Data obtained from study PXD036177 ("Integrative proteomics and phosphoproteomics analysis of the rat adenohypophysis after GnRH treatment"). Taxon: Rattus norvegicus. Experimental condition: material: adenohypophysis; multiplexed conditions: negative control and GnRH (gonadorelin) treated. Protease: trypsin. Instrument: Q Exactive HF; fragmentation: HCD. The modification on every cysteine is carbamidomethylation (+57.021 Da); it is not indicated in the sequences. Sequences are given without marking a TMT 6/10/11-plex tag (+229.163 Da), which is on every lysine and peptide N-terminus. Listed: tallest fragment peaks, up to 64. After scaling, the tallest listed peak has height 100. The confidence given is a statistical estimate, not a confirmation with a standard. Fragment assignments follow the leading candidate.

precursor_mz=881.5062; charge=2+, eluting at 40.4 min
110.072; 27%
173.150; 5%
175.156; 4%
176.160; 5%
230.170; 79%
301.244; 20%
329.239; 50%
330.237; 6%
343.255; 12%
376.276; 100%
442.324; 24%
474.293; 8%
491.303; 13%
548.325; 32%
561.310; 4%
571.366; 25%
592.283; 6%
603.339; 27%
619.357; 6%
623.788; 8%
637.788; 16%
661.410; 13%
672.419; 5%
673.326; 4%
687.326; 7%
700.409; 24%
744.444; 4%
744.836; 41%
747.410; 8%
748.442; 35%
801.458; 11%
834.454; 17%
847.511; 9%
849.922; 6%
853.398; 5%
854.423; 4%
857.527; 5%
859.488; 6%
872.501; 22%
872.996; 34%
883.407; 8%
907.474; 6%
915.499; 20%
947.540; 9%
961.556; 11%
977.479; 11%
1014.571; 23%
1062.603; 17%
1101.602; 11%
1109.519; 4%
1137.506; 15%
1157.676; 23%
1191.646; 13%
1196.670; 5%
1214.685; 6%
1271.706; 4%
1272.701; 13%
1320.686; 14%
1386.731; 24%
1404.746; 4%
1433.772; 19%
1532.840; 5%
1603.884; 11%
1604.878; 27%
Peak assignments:
376.28	y(1) +K
491.30	y(2) +D
548.33	y(3) +G
661.41	y(4) +L
748.44	y(5) +S
847.51	y(6) +V
961.56	y(7) +N
1062.60	y(8) +T
1191.65	y(9) +E
1320.69	y(10) +E
1433.77	y(11) +L
329.24	b(1) +V
442.32	b(2) +L
571.37	b(3) +E
700.41	b(4) +E
801.46	b(5) +T
915.50	b(6) +N
1014.57	b(7) +V
1101.60	b(8) +S
1214.69	b(9) +L
1271.71	b(10) +G
1386.73	b(11) +D
1196.67	b(9)-H2O
301.24	a(1)
672.42	a(4)
872.50	precursor-H2O++
873.00	precursor-NH3++
230.17	whole tag
Sequence: VLEETNVSLGDK
How sure: confident
Modified residues: only the fixed ones; Calculated monoisotopic mass: 1760.9926 Da; Precursor mass error: +3.0 ppm; Matched intensity: 64%; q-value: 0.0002; Order not shown by the fragments: none